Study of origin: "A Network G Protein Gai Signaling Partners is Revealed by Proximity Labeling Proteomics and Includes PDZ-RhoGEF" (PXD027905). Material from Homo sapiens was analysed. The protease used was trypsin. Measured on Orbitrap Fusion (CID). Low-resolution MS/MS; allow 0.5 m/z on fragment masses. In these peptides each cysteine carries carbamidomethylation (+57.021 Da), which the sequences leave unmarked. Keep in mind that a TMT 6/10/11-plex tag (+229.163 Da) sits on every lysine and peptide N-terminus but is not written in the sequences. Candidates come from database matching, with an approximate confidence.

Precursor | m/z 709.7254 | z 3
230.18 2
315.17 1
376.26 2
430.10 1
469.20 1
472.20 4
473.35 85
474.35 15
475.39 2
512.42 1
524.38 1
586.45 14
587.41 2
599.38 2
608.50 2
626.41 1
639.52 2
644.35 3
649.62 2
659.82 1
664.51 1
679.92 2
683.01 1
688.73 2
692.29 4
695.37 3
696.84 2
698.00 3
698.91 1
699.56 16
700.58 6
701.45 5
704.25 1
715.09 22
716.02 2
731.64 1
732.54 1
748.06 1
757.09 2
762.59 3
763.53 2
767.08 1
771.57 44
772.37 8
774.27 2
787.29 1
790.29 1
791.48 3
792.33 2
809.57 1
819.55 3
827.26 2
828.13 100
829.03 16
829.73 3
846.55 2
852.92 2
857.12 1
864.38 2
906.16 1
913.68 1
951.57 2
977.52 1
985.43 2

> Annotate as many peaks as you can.
mz,ion
376.26,y1
473.35,y2
586.45,y3
699.56,y4
644.35,b4
791.48,b5
951.57,b6
715.09,b10++
771.57,b11++
828.13,b12++
762.59,b11-H2O++
474.35,y2 iso1
587.41,y3 iso1
700.58,y4 iso1
792.33,b5 iso1

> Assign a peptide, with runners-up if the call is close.
ASQQFCYTNVLIPK (0.99)

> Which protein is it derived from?
Nuclear envelope integral membrane protein 1 (NEMP1, O14524), residues 62 to 75.